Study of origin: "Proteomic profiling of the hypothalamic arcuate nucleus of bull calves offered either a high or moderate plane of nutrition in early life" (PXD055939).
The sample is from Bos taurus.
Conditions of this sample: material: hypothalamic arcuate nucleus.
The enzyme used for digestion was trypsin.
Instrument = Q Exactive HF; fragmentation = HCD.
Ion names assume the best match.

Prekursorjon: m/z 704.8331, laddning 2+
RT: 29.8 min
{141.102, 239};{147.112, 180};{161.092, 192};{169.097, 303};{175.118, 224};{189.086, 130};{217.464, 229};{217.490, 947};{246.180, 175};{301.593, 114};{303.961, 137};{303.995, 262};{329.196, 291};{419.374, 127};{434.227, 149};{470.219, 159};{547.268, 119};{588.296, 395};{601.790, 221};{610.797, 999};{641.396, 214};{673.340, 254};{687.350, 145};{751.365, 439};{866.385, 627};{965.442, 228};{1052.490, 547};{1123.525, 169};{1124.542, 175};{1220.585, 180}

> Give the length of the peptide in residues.
The peptide has 13 residues.

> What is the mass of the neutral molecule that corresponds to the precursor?
1407.652 Da, found by subtracting 1.00728 from the m/z and multiplying the difference by 2.

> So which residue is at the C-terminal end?
That is lysine (K).

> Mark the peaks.
* 147.112 = y1 +K
* 588.296 = y5
* 751.365 = y6 +Y
* 866.385 = y7 +D
* 965.442 = y8 +V
* 1052.490 = y9 +S
* 1123.525 = y10 +A
* 1220.585 = y11 +P
* 610.797 = y11^2
* 189.086 = b2 +TS
* 601.790 = y11-H2O^2
* 161.092 = a2
* 141.102 = internal PA-CO
* 169.097 = internal PA

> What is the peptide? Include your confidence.
TSPASVDYPESQK (0.99)

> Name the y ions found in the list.
y1, y5, y6, y7, y8, y9, y10 and y11.

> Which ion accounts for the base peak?
The ion y11^2 accounts for m/z 610.797: the last 11 residues (PASVDYPESQK), charge 2+.

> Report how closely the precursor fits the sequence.
Error in ppm: -0.1 (calculated m/z 704.8332).

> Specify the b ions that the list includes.
b2.